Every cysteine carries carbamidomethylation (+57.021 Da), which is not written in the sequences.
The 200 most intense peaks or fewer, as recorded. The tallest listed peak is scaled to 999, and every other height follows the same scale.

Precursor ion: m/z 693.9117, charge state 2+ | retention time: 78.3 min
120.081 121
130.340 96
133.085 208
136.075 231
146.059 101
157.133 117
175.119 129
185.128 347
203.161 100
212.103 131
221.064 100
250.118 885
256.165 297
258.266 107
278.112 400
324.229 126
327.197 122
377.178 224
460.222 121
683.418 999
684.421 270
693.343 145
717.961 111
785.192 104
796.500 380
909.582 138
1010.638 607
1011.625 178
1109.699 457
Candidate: NYVTLLPILANR
Assignment confidence: near certain, 99%
PTMs: none | Chemical formula: C64H107N17O17 | Monoisotopic mass: 1385.8031 Da | Precursor error: +4.2 ppm | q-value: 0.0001 | Measured neutral mass: 1385.809 Da | Order taken from the database: N1-Y2, P7-N11
Annotated peaks:
- 136.08: imm Y
- 157.13: LA-CO internal
- 175.12: y1
- 185.13: LA internal
- 250.12: a2
- 278.11: b2
- 324.23: LLP internal
- 377.18: b3
- 460.22: b4-H2O
- 683.42: y6
- 684.42: y6 isotope
- 796.50: y7
- 909.58: y8
- 1010.64: y9
- 1109.70: y10

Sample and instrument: Digestion enzyme: trypsin. The instrument was Q Exactive, and the fragmentation method was HCD.